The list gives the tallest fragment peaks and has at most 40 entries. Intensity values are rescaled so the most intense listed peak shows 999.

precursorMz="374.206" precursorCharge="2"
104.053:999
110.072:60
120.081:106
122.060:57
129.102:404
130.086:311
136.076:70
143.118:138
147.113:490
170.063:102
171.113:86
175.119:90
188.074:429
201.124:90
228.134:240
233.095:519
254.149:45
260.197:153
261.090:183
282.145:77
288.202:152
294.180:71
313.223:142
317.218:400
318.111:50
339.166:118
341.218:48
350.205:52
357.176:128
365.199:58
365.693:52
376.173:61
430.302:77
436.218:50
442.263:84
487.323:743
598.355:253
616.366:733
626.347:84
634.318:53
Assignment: MEGIGLK
P(correct): 99%
Modifications: none; Backbone bonds with an ion: 6 of 6; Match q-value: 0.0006; Source protein: PRA1 family protein 3 (ARL6IP5, O75915); Position in protein: 152-158; Organism: Homo sapiens; Residues whose order the peaks leave open: none
Fragment assignments: 147.113 = y1; 260.197 = y2; 317.218 = y3; 430.302 = y4; 487.323 = y5; 616.366 = y6; 261.090 = b2; 318.111 = b3; 129.102 = y1-H2O; 130.086 = y1-NH3; 598.355 = y6-H2O; 233.095 = a2; 365.199 = precursor-H2O²⁺; 365.693 = precursor-NH3²⁺; 143.118 = internal GI-CO; 171.113 = internal GI; 228.134 = internal GIG; 341.218 = internal GIGL; 357.176 = internal EGIG; 104.053 = immonium M

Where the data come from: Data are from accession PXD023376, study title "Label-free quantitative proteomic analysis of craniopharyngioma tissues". The sample was taken from Homo sapiens. Label-free proteomic comparison of the two craniopharyngioma subtypes, adamantinomatous (ACP) and papillary (PCP), using frozen tumor tissue. Six ACP and six PCP tumors were each analysed by single-run LC-MS/MS to find subtype-associated protein changes. Cleavage enzyme: trypsin. Mass spectrometer Q Exactive Plus, fragmentation HCD.